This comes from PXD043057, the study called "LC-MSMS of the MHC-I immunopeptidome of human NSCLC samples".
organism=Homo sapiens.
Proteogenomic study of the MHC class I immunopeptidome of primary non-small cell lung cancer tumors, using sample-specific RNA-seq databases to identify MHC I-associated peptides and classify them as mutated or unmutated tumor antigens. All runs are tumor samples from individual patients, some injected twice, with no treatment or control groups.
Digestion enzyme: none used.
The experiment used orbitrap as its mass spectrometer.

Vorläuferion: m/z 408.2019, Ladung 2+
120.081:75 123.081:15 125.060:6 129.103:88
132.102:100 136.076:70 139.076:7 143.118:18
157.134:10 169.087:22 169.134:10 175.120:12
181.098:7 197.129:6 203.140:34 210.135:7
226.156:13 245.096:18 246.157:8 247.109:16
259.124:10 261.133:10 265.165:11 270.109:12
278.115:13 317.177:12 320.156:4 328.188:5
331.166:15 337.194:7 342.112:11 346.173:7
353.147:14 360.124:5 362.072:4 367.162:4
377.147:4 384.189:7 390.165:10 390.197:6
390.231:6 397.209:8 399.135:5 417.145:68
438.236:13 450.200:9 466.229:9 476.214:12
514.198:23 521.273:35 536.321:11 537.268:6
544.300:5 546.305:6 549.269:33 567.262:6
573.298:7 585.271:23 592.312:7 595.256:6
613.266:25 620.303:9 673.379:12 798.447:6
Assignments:
  132.102 y1 +L
  203.140 y2 +A
  245.096 b2 +M(ox)P
  360.124 b3 +D
  417.145 b4 +G
  514.198 b5 +P
  613.266 b6 +V
  181.098 b2-CH4SO
  342.112 b3-H2O
  353.147 b4-CH4SO
  399.135 b4-H2O
  450.200 b5-CH4SO
  549.269 b6-CH4SO
  595.256 b6-H2O
  620.303 b7-CH4SO
  585.271 a6
  270.109 int. PDG
  367.162 int. PDGP
  466.229 int. PDGPV
  537.268 int. PDGPVA
Potential peptides:
  M(ox)PDGPVAL (confidence 0.99)
Mods: oxidation on M1 | Elemental formula: C35H58N8O12S | Measured neutral mass: 814.389 Da